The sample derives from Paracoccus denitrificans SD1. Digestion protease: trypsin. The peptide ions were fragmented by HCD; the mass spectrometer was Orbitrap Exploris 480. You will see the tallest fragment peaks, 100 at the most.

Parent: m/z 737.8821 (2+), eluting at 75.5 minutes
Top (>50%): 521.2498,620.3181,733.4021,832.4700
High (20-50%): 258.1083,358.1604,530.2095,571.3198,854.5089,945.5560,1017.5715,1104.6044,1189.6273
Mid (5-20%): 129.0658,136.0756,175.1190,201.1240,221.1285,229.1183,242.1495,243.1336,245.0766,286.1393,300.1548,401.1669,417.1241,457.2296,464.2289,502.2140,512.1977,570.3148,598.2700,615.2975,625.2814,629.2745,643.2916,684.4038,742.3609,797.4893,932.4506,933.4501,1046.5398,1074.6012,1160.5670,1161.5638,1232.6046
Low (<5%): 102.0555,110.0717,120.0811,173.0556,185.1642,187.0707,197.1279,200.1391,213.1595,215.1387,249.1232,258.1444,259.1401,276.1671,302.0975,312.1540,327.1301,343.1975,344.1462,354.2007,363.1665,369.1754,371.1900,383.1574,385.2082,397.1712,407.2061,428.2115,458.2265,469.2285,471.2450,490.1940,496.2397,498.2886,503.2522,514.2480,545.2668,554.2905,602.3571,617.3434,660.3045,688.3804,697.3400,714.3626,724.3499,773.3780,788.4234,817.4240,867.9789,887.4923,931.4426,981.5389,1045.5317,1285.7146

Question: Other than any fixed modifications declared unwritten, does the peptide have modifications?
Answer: Negative.

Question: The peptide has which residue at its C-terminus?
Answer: R, arginine.

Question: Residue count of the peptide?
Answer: 14 residues long.

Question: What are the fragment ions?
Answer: y1 +R 175.12, y2 +T 276.17, y3 +M 407.21, y4 +G 464.23, y5 +G 521.25, y6 +V 620.32, y7 +L 733.40, y8 +V 832.47, y9 +I 945.56, y10 +E 1074.60, y11 +D 1189.63, b2 +GD 173.06, b3 +I 286.14, b4 +D 401.17, b5 +E 530.21, b6 +I 643.29, b7 +V 742.36, y2-17 259.14, b4-18 383.16, b5-18 512.20, b6-18 625.28, b7-18 724.35, a3 258.14, a5 502.21, a6 615.30, a7 714.36, internal-IV-28 185.16, internal-DI-28 201.12, internal-IV 213.16, internal-EI-28 215.14, internal-DI 229.12, internal-EI 243.13, internal-DE 245.08, internal-DID 344.15, internal-IDE 358.16, internal-DEIV 457.23, internal-IDEI 471.25, immonium E 102.06

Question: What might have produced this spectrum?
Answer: GDIDEIVLVGGMTR
Match confidence: confident, 99%
Lower-ranked matches: nothing close

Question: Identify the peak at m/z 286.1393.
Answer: At m/z 286.1393: b3, corresponding to the first 3 residues (GDI), charge 1+.

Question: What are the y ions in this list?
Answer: y1, y2, y3, y4, y5, y6, y7, y8, y9, y10 and y11.

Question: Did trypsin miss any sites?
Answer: None present.